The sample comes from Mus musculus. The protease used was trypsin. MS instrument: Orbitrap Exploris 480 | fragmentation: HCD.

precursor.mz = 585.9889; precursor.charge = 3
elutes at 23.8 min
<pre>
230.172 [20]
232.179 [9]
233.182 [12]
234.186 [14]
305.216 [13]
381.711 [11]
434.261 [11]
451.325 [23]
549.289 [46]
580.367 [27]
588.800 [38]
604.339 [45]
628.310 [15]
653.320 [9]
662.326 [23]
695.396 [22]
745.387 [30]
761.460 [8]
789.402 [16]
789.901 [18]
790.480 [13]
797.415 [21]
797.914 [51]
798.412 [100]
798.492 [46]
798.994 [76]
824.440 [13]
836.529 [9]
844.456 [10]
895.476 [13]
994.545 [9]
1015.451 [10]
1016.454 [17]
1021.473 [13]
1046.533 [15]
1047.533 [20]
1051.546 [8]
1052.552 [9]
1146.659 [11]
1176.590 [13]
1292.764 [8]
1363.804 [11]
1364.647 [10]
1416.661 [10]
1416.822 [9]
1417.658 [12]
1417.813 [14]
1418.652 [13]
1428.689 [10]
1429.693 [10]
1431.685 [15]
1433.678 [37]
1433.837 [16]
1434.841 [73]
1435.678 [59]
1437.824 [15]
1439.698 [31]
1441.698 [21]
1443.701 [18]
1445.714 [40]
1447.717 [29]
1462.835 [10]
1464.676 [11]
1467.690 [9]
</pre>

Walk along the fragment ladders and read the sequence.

A neutral mass of 1754.945 Da follows from the precursor at m/z 585.9889 with charge 3+.

y series from the C-terminal end, starting value H2O + H+ (19.018):
y1 451.325: +432.307 = K(+304.21)
y2 580.367: +129.042 = E
y3 695.396: +115.029 = D
y4 824.440: +129.044 = E
y5 895.476: +71.036 = A
y6 994.545: +99.069 = V
Final y -> MH+: 761.41 = a gap of unknown composition

We read the b series from the N-terminus, starting from a proton (1.007):
b1 434.261: +433.254 = E with the terminal +304.21
b2 549.289: +115.028 = D
b 1176.590: +627.301 = a gap of unknown composition
End of the b ladder to MH+ - H2O: 561.35 = a mass that would fit E + K(+304.21)

Given the precursor mass, the b ion at 549.289 and the y ion at 994.545 break bonds that are 213.13 apart: a mass that would fit G + R, or N + V

That gives [TMTpro]-ED<213.13>VAEDEK[TMTpro]; these steps do not settle the rest.

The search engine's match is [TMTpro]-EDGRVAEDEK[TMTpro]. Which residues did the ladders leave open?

GR accounts for the 213.13 gap (calc. 213.123).
The whole peptide comes to 1754.930 Da, against 1754.945 measured.

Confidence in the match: 99%
Peak labels: y_1+ = 451.325, y_2+ = 580.367, y_3+ = 695.396, y_4+ = 824.440, y_5+ = 895.476, y_6+ = 994.545, y_8++ = 604.339, b_1+ = 434.261, b_2+ = 549.289, b_4++ = 381.711, b_8+ = 1176.590, b_8++ = 588.800, b_9++ = 653.320, b_4-NH3+ = 745.387, b_5-NH3+ = 844.456, cleaved tag = 305.216